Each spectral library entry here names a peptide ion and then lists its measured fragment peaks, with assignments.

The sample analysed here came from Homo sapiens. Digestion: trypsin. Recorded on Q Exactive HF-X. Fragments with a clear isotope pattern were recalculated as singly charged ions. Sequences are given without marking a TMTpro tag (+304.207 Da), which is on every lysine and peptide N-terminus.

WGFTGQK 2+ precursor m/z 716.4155
• 110.072 — 0.74
• 116.071 — 0.05
• 120.081 — 0.08 immonium F
• 136.076 — 0.13
• 156.077 — 0.40
• 159.092 — 0.08 immonium W
• 173.150 — 0.12
• 175.119 — 0.29
• 178.166 — 0.08
• 179.170 — 0.11
• 212.103 — 0.05
• 230.170 — 0.88
• 232.177 — 0.20
• 233.180 — 0.36
• 233.188 — 0.05
• 239.114 — 0.09
• 248.194 — 0.10
• 300.444 — 0.08
• 301.128 — 0.07
• 304.230 — 0.08
• 305.214 — 0.93 intact tag
• 323.225 — 0.96
• 362.234 — 0.06
• 388.288 — 0.21
• 414.279 — 0.18
• 418.299 — 0.13
• 433.272 — 0.06
• 442.273 — 0.37
• 451.321 — 0.78 y1
• 463.299 — 0.44 a1
• 489.337 — 0.16
• 491.295 — 0.59 b1
• 513.311 — 0.14
• 548.316 — 0.30 b2
• 562.353 — 0.10 y2-NH3
• 579.380 — 0.17 y2
• 581.350 — 0.11
• 585.332 — 0.05
• 602.420 — 0.16
• 628.338 — 0.38
• 636.401 — 0.50 y3
• 637.325 — 0.06
• 645.869 — 0.35
• 667.389 — 0.30 a3
• 677.376 — 0.05 b3-H2O
• 684.407 — 0.07
• 691.397 — 0.11
• 695.385 — 0.39 b3
• 697.358 — 0.19
• 702.405 — 0.05
• 737.448 — 0.36 y4
• 748.413 — 0.06
• 768.438 — 0.08 a4
• 778.418 — 0.08 b4-H2O
• 780.399 — 0.12
• 796.431 — 0.43 b4
• 809.465 — 0.05
• 853.452 — 0.15 b5
• 862.450 — 0.15
• 867.461 — 0.05
• 870.481 — 0.09
• 877.460 — 0.09
• 884.518 — 0.14 y5
• 894.544 — 0.11
• 930.504 — 0.05
• 941.538 — 0.55 y6
• 953.505 — 0.08
• 961.518 — 0.05
• 971.487 — 0.07
• 981.515 — 0.21 b6
• 982.499 — 0.06
• 996.500 — 0.07
• 999.522 — 0.11
• 1019.578 — 0.12
• 1028.532 — 0.22
• 1032.546 — 0.06
• 1034.563 — 0.15
• 1090.651 — 0.32
• 1118.646 — 0.25
• 1127.601 — 0.21
• 1129.578 — 0.18
• 1133.589 — 0.06
• 1135.598 — 0.09
• 1157.587 — 0.37
• 1161.599 — 0.18
• 1163.592 — 0.18
• 1189.683 — 0.61
• 1199.638 — 0.11
• 1202.662 — 0.10
• 1209.678 — 0.06
• 1248.679 — 0.06
• 1253.653 — 0.09
• 1256.668 — 0.10
• 1259.666 — 0.07
• 1269.687 — 0.51
• 1271.669 — 0.33
• 1274.700 — 0.24
• 1275.684 — 1.00
• 1318.727 — 0.82
• 1431.825 — 0.69 precursor
Estimated confidence: 99%

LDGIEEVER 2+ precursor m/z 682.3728
• 110.072 — 0.07
• 120.081 — 0.02
• 136.076 — 0.02
• 158.093 — 0.01 y1-NH3
• 173.150 — 0.01
• 175.119 — 0.14 y1
• 179.170 — 0.01
• 230.170 — 0.10
• 232.177 — 0.03
• 233.180 — 0.04
• 251.150 — 0.01
• 259.092 — 0.01
• 269.125 — 0.01
• 287.135 — 0.01 y2-NH3
• 288.203 — 0.01
• 305.214 — 0.08 intact tag
• 323.225 — 0.26
• 373.135 — 0.01
• 388.288 — 0.02
• 390.304 — 0.01 a1
• 403.230 — 0.04 y3
• 406.262 — 0.02
• 418.299 — 0.03 b1
• 437.251 — 0.01
• 451.320 — 0.10
• 468.278 — 0.02
• 532.273 — 0.03 y4
• 533.326 — 0.06 b2
• 589.328 — 0.01
• 590.352 — 0.01 b3
• 598.389 — 0.09
• 650.415 — 0.02
• 703.432 — 0.02 b4
• 708.413 — 0.01
• 727.432 — 0.08
• 831.421 — 0.20 y7
• 840.520 — 0.02
• 841.520 — 0.04
• 911.544 — 0.01
• 946.447 — 0.03 y8
• 961.516 — 0.05 b6
• 977.578 — 0.01
• 978.577 — 0.02
• 1122.687 — 0.01
• 1131.561 — 0.01
• 1134.575 — 0.02
• 1170.149 — 0.01
• 1185.576 — 0.03
• 1189.622 — 0.02 b8
• 1190.595 — 0.02
• 1198.666 — 0.02
• 1202.166 — 0.05
• 1202.591 — 0.22
• 1207.178 — 0.06
• 1207.610 — 0.32
• 1232.599 — 0.02
• 1235.607 — 0.01
• 1363.303 — 0.03
• 1363.738 — 1.00 precursor
• 1424.802 — 0.02
• 1533.862 — 0.01
• 1696.952 — 0.02
• 1700.965 — 0.02
• 1723.946 — 0.02
• 1727.958 — 0.04
• 1814.050 — 0.03
• 1842.045 — 0.02
• 1967.075 — 0.01
• 1972.083 — 0.02
• 2119.162 — 0.02
• 2242.189 — 0.03
• 2243.238 — 0.02
• 2245.170 — 0.02
• 2247.248 — 0.04
• 2254.206 — 0.01
• 2260.223 — 0.03
• 2332.278 — 0.02
• 2386.287 — 0.01
Estimated confidence: 99%

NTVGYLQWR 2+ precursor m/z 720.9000
• 110.072 — 0.02
• 112.087 — 0.02 immonium R-NH3
• 115.087 — 0.02
• 116.071 — 0.02
• 136.076 — 0.10 immonium Y
• 158.093 — 0.07 y1-NH3
• 159.092 — 0.08 immonium W
• 175.119 — 0.20 y1
• 193.097 — 0.02
• 221.092 — 0.02
• 229.109 — 0.01
• 230.170 — 0.05
• 233.180 — 0.01
• 242.150 — 0.03
• 270.124 — 0.02
• 298.119 — 0.02
• 299.151 — 0.02
• 305.214 — 0.02 intact tag
• 315.145 — 0.01
• 320.161 — 0.02 internal VGY
• 323.224 — 0.01
• 327.145 — 0.02
• 334.176 — 0.02 internal GYL
• 344.172 — 0.09 y2-NH3
• 361.199 — 0.05 y2
• 391.263 — 0.01 a1
• 405.214 — 0.01 internal YLQ
• 419.258 — 0.05 b1
• 454.221 — 0.03
• 455.204 — 0.02
• 462.234 — 0.01 internal GYLQ
• 472.231 — 0.03 y3-NH3
• 489.258 — 0.03 y3
• 492.311 — 0.02 a2
• 502.295 — 0.01 b2-H2O
• 520.306 — 0.06 b2
• 568.289 — 0.01
• 585.315 — 0.01 y4-NH3
• 591.380 — 0.01 a3
• 602.342 — 0.03 y4
• 619.375 — 0.05 b3
• 676.396 — 0.14 b4
• 765.405 — 0.02 y5
• 780.403 — 0.01
• 805.401 — 0.02 y6-NH3
• 811.465 — 0.05 a5
• 822.427 — 0.08 y6
• 839.460 — 0.13 b5
• 921.496 — 0.06 y7
• 952.544 — 0.05 b6
• 969.568 — 0.01
• 1022.542 — 0.06 y8
• 1080.603 — 0.03 b7
• 1119.558 — 0.02
• 1136.586 — 0.03
• 1190.596 — 0.01
• 1193.606 — 0.02
• 1208.622 — 0.03
• 1211.629 — 0.05
• 1219.617 — 0.02
• 1224.631 — 0.02
• 1235.630 — 0.04
• 1241.648 — 0.06
• 1250.629 — 0.02
• 1261.641 — 0.02
• 1262.631 — 0.11
• 1267.648 — 0.17
• 1279.656 — 0.68
• 1284.671 — 1.00
• 1308.652 — 0.06
• 1312.669 — 0.02
• 1313.668 — 0.02
• 1423.769 — 0.02
• 1440.793 — 0.23 precursor
Estimated confidence: 99%

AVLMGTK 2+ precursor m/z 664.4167
• 110.072 — 0.26
• 112.087 — 0.04
• 115.087 — 0.02
• 120.081 — 0.03
• 136.076 — 0.04
• 156.077 — 0.22
• 158.092 — 0.04
• 173.150 — 0.05
• 175.119 — 0.16
• 176.160 — 0.03
• 178.166 — 0.04
• 179.170 — 0.04
• 186.087 — 0.02
• 210.240 — 0.07
• 229.118 — 0.02
• 229.167 — 0.02
• 230.170 — 0.48
• 232.177 — 0.11
• 233.180 — 0.16
• 233.187 — 0.03
• 239.114 — 0.04
• 244.093 — 0.02
• 248.194 — 0.04
• 257.124 — 0.04
• 286.151 — 0.03
• 288.203 — 0.11
• 296.202 — 0.02
• 300.442 — 0.02
• 304.231 — 0.04
• 305.214 — 0.42 intact tag
• 322.187 — 0.03
• 323.225 — 0.13
• 348.257 — 0.26 a1
• 375.249 — 0.03
• 376.252 — 1.00 b1
• 388.288 — 0.11
• 390.304 — 0.08
• 397.183 — 0.04
• 400.194 — 0.03
• 418.299 — 0.18
• 420.243 — 0.02
• 447.326 — 0.17 a2
• 448.253 — 0.03
• 450.318 — 0.04
• 451.321 — 0.49 y1
• 454.271 — 0.02
• 461.306 — 0.02
• 474.338 — 0.02
• 475.321 — 0.89 b2
• 511.263 — 0.03
• 520.216 — 0.02
• 531.383 — 0.15
• 535.269 — 0.03
• 537.242 — 0.03
• 552.369 — 0.18 y2
• 554.269 — 0.11
• 560.410 — 0.08 a3
• 564.406 — 0.05
• 571.294 — 0.07
• 585.310 — 0.04
• 588.405 — 0.76 b3
• 591.380 — 0.04 y3-H2O
• 609.390 — 0.58 y3
• 644.467 — 0.09
• 668.312 — 0.05
• 685.338 — 0.04
• 691.452 — 0.05 a4
• 696.390 — 0.06
• 719.446 — 0.35 b4
• 722.420 — 0.03 y4-H2O
• 740.431 — 0.44 y4
• 758.512 — 0.08
• 759.494 — 0.08
• 764.384 — 0.05
• 776.467 — 0.15 b5
• 792.450 — 0.02
• 797.466 — 0.02
• 798.423 — 0.04
• 849.521 — 0.03 a6
• 853.516 — 0.35 y5
• 859.502 — 0.02 b6-H2O
• 877.516 — 0.10 b6
• 895.523 — 0.04
• 911.510 — 0.07
• 952.583 — 0.18 y6
• 1017.588 — 0.02
• 1023.622 — 0.09
• 1095.653 — 0.02
• 1098.670 — 0.05
• 1099.647 — 0.02
• 1148.678 — 0.05
• 1152.686 — 0.08
• 1155.680 — 0.03
• 1156.655 — 0.03
• 1165.707 — 0.04
• 1166.686 — 0.52
• 1168.672 — 0.21
• 1170.699 — 0.82
• 1173.695 — 0.26
• 1174.682 — 0.12
Estimated confidence: 99%